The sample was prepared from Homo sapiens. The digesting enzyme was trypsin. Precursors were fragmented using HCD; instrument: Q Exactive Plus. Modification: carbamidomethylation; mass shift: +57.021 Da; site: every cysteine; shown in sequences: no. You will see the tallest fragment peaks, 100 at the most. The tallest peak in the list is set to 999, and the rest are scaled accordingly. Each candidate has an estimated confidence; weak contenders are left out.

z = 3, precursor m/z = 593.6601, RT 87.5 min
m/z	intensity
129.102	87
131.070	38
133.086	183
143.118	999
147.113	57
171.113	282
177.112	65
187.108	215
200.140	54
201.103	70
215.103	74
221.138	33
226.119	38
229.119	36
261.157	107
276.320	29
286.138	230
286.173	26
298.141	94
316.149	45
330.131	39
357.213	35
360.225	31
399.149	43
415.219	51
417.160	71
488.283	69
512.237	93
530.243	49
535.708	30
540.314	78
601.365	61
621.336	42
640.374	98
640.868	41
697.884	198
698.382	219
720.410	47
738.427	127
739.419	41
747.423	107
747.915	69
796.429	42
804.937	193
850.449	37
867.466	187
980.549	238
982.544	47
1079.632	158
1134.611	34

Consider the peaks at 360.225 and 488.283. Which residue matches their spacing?
That is a gap of 128.058, so it matches glutamine (Q) (residue mass 128.059).

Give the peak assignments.
  147.113 y1 +K
  261.157 y2 +N
  360.225 y3 +V
  488.283 y4 +Q
  601.365 y5 +I
  738.427 y6 +H
  867.466 y7 +E
  980.549 y8 +I
  1079.632 y9 +V
  540.314 y9^2
  640.374 y11^2 +SL
  697.884 y12^2 +D
  747.423 y13^2 +V
  804.937 y14^2 +D
  171.113 b2 +GL
  286.138 b3 +D
  129.102 y1-H2O
  850.449 y7-NH3
  796.429 y14-NH3^2
  143.118 a2
  187.108 int. DV-CO
  215.103 int. DV
  229.119 int. LD
  298.141 int. DSL-H2O
  316.149 int. DSL
  330.131 int. DVD
  415.219 int. VDSL
  417.160 int. DVDS
  698.382 y12^2 M+1

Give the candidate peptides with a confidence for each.
GLDVDSLVIEHIQVNK
Posterior probability: 0.99
Other possibilities: none

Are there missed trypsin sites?
No, none.

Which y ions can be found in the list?
y1, y2, y3, y4, y5, y6, y7, y8, y9, y11, y12, y13 and y14.